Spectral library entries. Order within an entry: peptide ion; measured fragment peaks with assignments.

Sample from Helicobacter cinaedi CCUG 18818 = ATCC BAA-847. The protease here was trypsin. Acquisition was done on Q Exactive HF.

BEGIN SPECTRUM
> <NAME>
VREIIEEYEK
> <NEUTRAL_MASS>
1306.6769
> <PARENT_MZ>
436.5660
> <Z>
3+
102.055 ... 17 [immonium E]
107.050 ... 4
110.072 ... 23
119.049 ... 3
120.081 ... 16 [b2-NH3++]
129.102 ... 69 [y1-H2O]
130.086 ... 29 [y1-NH3]
136.076 ... 47 [immonium Y]
141.066 ... 6
147.113 ... 43 [y1]
157.096 ... 4
157.134 ... 4
159.076 ... 6
159.091 ... 5
175.119 ... 11
187.071 ... 4
197.128 ... 4
199.181 ... 4
201.123 ... 4
215.139 ... 5 [int(EI-CO)]
235.119 ... 4
235.658 ... 30
239.149 ... 9 [b2-NH3]
240.134 ... 9
241.082 ... 5 [int(EE-H2O)]
243.131 ... 3 [int(EI)]
247.108 ... 5
256.177 ... 11 [b2]
258.144 ... 26 [y2-H2O]
259.091 ... 10 [int(EE)]
265.118 ... 10 [int(EY-CO)]
267.116 ... 6
275.207 ... 4
276.155 ... 17 [y2]
292.199 ... 8
293.112 ... 9 [int(EY)]
304.000 ... 8
304.043 ... 5
322.187 ... 4
357.223 ... 14 [a3]
371.238 ... 10
376.149 ... 3
376.254 ... 6
385.219 ... 55 [b3]
386.227 ... 4
391.197 ... 7
402.247 ... 4
404.144 ... 9
439.219 ... 22 [y3]
470.308 ... 46 [a4]
491.280 ... 3
498.303 ... 100 [b4]
498.387 ... 3
502.148 ... 5
550.252 ... 12 [y4-H2O]
568.262 ... 18 [y4]
583.394 ... 15 [a5]
604.744 ... 5
611.386 ... 19 [b5]
645.174 ... 5
679.291 ... 21 [y5-H2O]
697.302 ... 30 [y5]
740.424 ... 6 [b6]
810.383 ... 4 [y6]
END SPECTRUM
Assignment confidence: 0.99

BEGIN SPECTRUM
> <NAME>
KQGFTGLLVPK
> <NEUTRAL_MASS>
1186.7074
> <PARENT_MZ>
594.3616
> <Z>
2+
110.072 ... 9
119.049 ... 8
120.081 ... 18 [immonium F]
129.102 ... 62 [y1-H2O]
130.086 ... 9 [y1-NH3]
136.062 ... 10
136.076 ... 88
143.118 ... 24
147.113 ... 25 [y1]
152.057 ... 19
171.113 ... 11
175.119 ... 9
187.144 ... 15
205.098 ... 5
215.139 ... 5
226.155 ... 23 [y2-H2O]
233.092 ... 10
234.145 ... 7
239.150 ... 6 [b2-H2O]
240.134 ... 9 [b2-NH3]
244.166 ... 100 [y2]
254.150 ... 9 [int(TGL-H2O)]
257.161 ... 6 [b2]
261.087 ... 5
272.160 ... 10 [int(TGL)]
278.114 ... 6
312.049 ... 5
321.177 ... 11
343.236 ... 6 [y3]
376.111 ... 5
393.141 ... 10
449.753 ... 5
461.199 ... 9
476.251 ... 6
484.240 ... 7
510.267 ... 7
571.265 ... 16
587.282 ... 7
589.334 ... 8
619.318 ... 5 [b6]
631.311 ... 7
639.310 ... 9
670.394 ... 5
684.357 ... 18
688.408 ... 6
704.411 ... 4 [a7]
715.383 ... 5 [b7-NH3]
730.408 ... 5
732.405 ... 17 [b7]
733.395 ... 8
744.406 ... 9
797.439 ... 9
797.902 ... 6
801.452 ... 6
817.495 ... 6 [a8]
827.479 ... 5 [b8-H2O]
828.466 ... 5 [b8-NH3]
845.488 ... 24 [b8]
898.499 ... 7
912.465 ... 13
916.562 ... 6 [a9]
931.566 ... 9 [y9]
944.556 ... 19 [b9]
1026.511 ... 7
END SPECTRUM
Assignment confidence: 0.99